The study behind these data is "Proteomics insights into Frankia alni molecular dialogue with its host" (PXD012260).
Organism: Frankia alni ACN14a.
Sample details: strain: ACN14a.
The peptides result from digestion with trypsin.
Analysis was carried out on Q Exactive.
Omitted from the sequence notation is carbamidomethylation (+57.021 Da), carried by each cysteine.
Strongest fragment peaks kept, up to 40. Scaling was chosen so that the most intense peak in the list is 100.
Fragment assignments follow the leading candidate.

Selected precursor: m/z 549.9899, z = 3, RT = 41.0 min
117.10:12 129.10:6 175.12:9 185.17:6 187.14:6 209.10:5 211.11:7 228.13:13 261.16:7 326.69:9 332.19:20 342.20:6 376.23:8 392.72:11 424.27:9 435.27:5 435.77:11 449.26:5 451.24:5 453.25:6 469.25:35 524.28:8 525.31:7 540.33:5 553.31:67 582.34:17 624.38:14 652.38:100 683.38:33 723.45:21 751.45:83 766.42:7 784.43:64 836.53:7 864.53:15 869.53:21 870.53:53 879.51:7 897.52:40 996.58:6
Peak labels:
261.16  y3
332.19  y4
469.25  y5
582.34  y6
683.38  y7
342.20  y7^2
784.43  y8
392.72  y8^2
897.52  y9
449.26  y9^2
996.58  y10
424.27  b4
553.31  b5
652.38  b6
326.69  b6^2
751.45  b7
376.23  b7^2
864.53  b8
129.10  y1-18
766.42  y8-18
879.51  y9-18
525.31  a5
624.38  a6
723.45  a7
836.53  a8
209.10  internal-HA
453.25  internal-TTLH
Best candidate: RPAVEVVLTTLHAGGK 0.99
Formula: C73H126N22O21
Theoretical neutral mass: 1646.9468 Da
Protein match: DNA gyrase subunit B (gyrB, Q0RUP2)
Protein positions: 97-112
Taxon: Frankia alni